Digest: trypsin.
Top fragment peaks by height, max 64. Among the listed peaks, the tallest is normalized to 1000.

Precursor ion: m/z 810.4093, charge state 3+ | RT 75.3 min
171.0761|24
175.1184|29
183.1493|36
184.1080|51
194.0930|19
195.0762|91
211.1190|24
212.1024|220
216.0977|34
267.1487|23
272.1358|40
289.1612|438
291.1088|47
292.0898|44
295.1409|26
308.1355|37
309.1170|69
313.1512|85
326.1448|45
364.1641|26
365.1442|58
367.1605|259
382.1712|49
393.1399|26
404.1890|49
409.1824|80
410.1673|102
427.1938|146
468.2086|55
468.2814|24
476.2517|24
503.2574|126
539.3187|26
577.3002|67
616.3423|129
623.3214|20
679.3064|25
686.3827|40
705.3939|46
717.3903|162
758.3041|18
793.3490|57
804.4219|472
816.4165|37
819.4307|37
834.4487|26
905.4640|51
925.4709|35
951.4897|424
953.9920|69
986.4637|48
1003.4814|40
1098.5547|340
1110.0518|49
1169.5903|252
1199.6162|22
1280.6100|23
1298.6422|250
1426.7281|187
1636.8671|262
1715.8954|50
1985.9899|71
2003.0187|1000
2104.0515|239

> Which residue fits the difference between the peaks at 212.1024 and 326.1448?
They sit 114.0424 apart, and that matches asparagine (N) (residue mass 114.0429).

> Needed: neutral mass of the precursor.
2428.206 Da, i.e. (m/z − 1.00728) × 3.

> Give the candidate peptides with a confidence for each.
NPNTPGPDPIKEAFFSTLVDNR, 0.99

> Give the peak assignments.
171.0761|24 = unknown
175.1184|29 = y1+
183.1493|36 = unknown
184.1080|51 = a2+
194.0930|19 = b2-H2O+
195.0762|91 = b2-NH3+
211.1190|24 = unknown
212.1024|220 = b2+
216.0977|34 = internal NT
267.1487|23 = unknown
272.1358|40 = y2-NH3+
289.1612|438 = y2+
291.1088|47 = unknown
292.0898|44 = unknown
295.1409|26 = internal PNT-H2O
308.1355|37 = b3-H2O+
309.1170|69 = b3-NH3+
313.1512|85 = internal PNT
326.1448|45 = b3+
364.1641|26 = unknown
365.1442|58 = unknown
367.1605|259 = internal PGPD
382.1712|49 = unknown
393.1399|26 = unknown
404.1890|49 = y3+
409.1824|80 = b4-H2O+
410.1673|102 = b4-NH3+
427.1938|146 = b4+
468.2086|55 = unknown
468.2814|24 = internal PIKE
476.2517|24 = y8++
503.2574|126 = y4+
539.3187|26 = internal PIKEA
577.3002|67 = internal PGPDPI
616.3423|129 = y5+
623.3214|20 = unknown
679.3064|25 = unknown
686.3827|40 = internal PIKEAF
705.3939|46 = unknown
717.3903|162 = y6+
758.3041|18 = unknown
793.3490|57 = b8+
804.4219|472 = y7+
816.4165|37 = unknown
819.4307|37 = unknown
834.4487|26 = unknown
905.4640|51 = unknown
925.4709|35 = unknown
951.4897|424 = y8+
953.9920|69 = unknown
986.4637|48 = b10-NH3+
1003.4814|40 = b10+
1098.5547|340 = y9+
1110.0518|49 = unknown
1169.5903|252 = y10+
1199.6162|22 = unknown
1280.6100|23 = y11-H2O+
1298.6422|250 = y11+
1426.7281|187 = y12+
1636.8671|262 = y14+
1715.8954|50 = unknown
1985.9899|71 = y18-NH3+
2003.0187|1000 = y18+
2104.0515|239 = y19+

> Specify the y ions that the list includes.
y1, y2, y3, y4, y5, y6, y7, y8, y9, y10, y11, y12, y14, y18 and y19.